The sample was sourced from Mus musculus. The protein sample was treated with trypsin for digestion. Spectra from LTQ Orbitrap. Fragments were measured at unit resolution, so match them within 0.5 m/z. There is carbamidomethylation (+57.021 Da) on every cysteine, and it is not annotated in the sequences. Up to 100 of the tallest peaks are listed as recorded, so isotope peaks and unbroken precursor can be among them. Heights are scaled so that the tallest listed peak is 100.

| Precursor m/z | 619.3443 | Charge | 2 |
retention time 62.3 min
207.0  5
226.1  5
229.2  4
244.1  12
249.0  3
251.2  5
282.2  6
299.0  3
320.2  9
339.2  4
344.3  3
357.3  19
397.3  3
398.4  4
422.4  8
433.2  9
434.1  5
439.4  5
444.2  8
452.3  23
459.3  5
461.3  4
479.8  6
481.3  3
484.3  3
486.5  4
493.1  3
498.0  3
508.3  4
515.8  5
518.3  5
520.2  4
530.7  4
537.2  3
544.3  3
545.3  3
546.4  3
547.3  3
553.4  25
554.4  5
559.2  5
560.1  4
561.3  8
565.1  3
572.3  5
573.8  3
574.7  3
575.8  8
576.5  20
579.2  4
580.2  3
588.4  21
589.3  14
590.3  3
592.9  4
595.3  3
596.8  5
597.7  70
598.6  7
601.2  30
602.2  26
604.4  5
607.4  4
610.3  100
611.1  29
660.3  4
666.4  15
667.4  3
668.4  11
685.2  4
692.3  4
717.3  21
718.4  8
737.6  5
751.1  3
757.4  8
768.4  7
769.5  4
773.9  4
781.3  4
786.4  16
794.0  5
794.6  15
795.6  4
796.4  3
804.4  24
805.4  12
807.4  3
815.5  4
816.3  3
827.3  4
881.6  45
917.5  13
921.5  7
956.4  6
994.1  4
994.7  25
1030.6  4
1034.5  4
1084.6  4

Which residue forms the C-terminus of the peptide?
Arginine, R.

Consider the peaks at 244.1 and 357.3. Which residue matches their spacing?
The match is leucine or isoleucine (L/I): gap 113.2, residue mass 113.1.

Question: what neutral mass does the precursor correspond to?
A neutral mass of 1236.674 Da follows from (m/z − 1.00728) × 2.

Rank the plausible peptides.
NELSGALTGLTR[Label:13C(6)] [almost certain]

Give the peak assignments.
| m/z | ion |
|---|---|
| 226.1 | b2-H2O |
| 244.1 | b2 |
| 282.2 | y2 |
| 339.2 | b3-H2O |
| 357.3 | b3 |
| 444.2 | b4 |
| 452.3 | y4 |
| 484.3 | b5-NH3 |
| 553.4 | y5 |
| 572.3 | b6 |
| 610.3 | prec-H2O++ |
| 666.4 | y6 |
| 668.4 | b7-NH3 |
| 737.6 | y7 |
| 768.4 | b8-H2O |
| 786.4 | b8 |
| 794.6 | y8 |
| 795.6 | y8 iso1 |
| 881.6 | y9 |
| 994.7 | y10 |

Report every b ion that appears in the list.
b2, b3, b4, b6 and b8.

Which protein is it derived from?
Threonine--tRNA ligase 1, cytoplasmic (Tars1, Q9D0R2), residues 442 to 453.

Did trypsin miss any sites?
None were missed.